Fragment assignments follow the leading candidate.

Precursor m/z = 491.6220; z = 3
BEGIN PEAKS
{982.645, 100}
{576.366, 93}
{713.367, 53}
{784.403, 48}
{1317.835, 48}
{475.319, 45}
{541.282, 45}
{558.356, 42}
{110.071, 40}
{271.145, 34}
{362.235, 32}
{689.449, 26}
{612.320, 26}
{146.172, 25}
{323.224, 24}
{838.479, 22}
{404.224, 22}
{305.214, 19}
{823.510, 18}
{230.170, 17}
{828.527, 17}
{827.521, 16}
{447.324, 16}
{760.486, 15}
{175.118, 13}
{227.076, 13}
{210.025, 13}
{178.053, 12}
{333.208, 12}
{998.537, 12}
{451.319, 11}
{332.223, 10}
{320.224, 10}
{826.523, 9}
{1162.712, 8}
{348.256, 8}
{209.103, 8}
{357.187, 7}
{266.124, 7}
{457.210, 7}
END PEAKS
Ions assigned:
576.366 → b(3)+
713.367 → y(6)+
784.403 → y(7)+
475.319 → b(2)+
541.282 → y(4)+
558.356 → b(3)-H2O+
110.071 → immonium H
271.145 → y(4)++
362.235 → b(1)+
689.449 → b(4)+
612.320 → y(5)+
404.224 → y(3)+
305.214 → cleaved tag
447.324 → a(2)+
760.486 → b(5)+
175.118 → y(1)+
998.537 → y(9)+
209.103 → internal AH
357.187 → y(6)++
266.124 → internal HQ
Sequence: (tmtpro)-GITLATAHQTR
Conf.: 0.99
Error: +0.7 ppm
Bonds covered: 9 of 10
Termini: one end was not made by the enzyme
Stretches of unproven order: Q9-T10

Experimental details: Digestion: trypsin. Which instrument? Orbitrap Exploris 480. Charge deconvolution was applied to those fragments whose charge was readable.